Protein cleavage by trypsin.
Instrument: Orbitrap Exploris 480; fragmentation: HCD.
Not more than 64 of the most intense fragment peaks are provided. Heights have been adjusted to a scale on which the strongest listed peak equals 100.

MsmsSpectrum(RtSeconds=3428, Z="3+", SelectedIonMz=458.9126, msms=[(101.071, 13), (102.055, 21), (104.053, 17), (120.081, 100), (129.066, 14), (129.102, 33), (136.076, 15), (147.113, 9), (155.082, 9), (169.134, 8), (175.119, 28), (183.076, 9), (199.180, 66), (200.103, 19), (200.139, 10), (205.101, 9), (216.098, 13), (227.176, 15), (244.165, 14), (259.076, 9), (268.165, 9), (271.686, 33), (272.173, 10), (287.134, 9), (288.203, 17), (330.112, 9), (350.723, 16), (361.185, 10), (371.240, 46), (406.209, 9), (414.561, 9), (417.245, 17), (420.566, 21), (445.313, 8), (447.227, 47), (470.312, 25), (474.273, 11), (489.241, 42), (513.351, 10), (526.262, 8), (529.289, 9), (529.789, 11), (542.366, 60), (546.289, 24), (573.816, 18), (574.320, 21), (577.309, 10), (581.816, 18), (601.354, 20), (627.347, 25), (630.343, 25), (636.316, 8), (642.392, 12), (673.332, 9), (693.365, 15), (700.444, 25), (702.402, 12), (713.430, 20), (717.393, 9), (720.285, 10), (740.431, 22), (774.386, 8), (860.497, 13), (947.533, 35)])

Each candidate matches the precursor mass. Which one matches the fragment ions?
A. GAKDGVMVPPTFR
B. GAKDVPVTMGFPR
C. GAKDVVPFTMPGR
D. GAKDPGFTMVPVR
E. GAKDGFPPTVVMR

(D)
Counting the matched b and y ions gives 2 for A, 3 for B, 2 for C, 9 for D and 4 for E.

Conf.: 99%
Interpreted peaks: 101.071 a2 | 104.053 imm(M) | 120.081 b3-H2O²⁺ | 129.066 b2 | 175.119 y1 | 371.240 y3 | 470.312 y4 | 526.262 b6 | 601.354 y5 | 673.332 b7 | 702.402 y6 | 774.386 b8